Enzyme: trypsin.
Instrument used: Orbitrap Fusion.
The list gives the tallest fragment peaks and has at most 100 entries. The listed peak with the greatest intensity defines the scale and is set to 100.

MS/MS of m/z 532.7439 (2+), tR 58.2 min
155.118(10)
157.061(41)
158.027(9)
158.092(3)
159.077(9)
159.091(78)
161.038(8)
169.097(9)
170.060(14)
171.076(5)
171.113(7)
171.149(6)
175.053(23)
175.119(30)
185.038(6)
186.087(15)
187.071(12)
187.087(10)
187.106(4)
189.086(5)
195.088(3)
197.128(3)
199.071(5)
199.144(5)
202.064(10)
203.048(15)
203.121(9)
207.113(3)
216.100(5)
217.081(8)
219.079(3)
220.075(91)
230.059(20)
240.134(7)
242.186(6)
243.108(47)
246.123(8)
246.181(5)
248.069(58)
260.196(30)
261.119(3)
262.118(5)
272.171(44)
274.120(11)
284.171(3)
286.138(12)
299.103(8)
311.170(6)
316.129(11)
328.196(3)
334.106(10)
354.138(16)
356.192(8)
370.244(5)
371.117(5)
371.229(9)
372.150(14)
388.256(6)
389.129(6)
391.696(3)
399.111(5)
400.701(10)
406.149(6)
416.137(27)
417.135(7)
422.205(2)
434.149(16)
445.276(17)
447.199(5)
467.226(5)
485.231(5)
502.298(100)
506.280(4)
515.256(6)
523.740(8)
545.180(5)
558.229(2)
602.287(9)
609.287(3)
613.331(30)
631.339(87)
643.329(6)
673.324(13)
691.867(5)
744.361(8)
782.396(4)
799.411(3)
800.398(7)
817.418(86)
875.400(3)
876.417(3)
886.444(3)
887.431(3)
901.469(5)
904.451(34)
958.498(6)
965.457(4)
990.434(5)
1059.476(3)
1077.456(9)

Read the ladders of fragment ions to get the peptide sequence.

The precursor has m/z 532.7439 and charge 2+, which gives a neutral mass of 1063.473 Da.

y series, read from the C-terminus, starting from water plus a proton (19.018):
y2 260.196: +241.178 = a gap, perhaps K + L/I
y3 388.256: +128.060 = Q
y4 445.276: +57.020 = G
y5 502.298: +57.022 = G
y6 631.339: +129.041 = E
y7 817.418: +186.079 = W
y8 904.451: +87.033 = S
Last y -> MH+ (whole peptide): 160.03 = C(+57.02)

Take a proton (1.007) as the start and read the b series from the N-terminus:
b2 248.069: +247.062 = a gap, perhaps C(+57.02) + S
b3 434.149: +186.080 = W

What the steps support is C[Carbamidomethyl]SWEGGQ<gap 241.178>; they leave the rest open.

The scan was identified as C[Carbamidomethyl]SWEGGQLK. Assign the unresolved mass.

LK weighs 241.179, for the gap of 241.178.
Total: 1063.476 Da calculated, 1063.473 Da from the precursor.

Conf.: 0.99
Explained peaks: 502.298 = y5, 220.075 = a2, 631.339 = y6, 817.418 = y7, 159.091 = Imm-W, 248.069 = b2, 243.108 = GGQ internal, 904.451 = y8, 260.196 = y2, 613.331 = y6-18, 416.137 = b3-18, 230.059 = b2-18, 445.276 = y4, 434.149 = b3, 186.087 = GQ internal, 372.150 = EGGQ internal, 187.071 = EG internal, 274.120 = SW internal, 316.129 = WE internal, 400.701 = y7-17^2+, 371.229 = y3-17, 159.077 = EG-28 internal, 246.123 = SW-28 internal, 523.740 = p-18^2+, 356.192 = GGQL internal, 800.398 = y7-17, 388.256 = y3, 242.186 = y2-18, 370.244 = y3-18, 545.180 = b4-18, 887.431 = y8-17, 158.092 = GQ-28 internal, 886.444 = y8-18, 799.411 = y7-18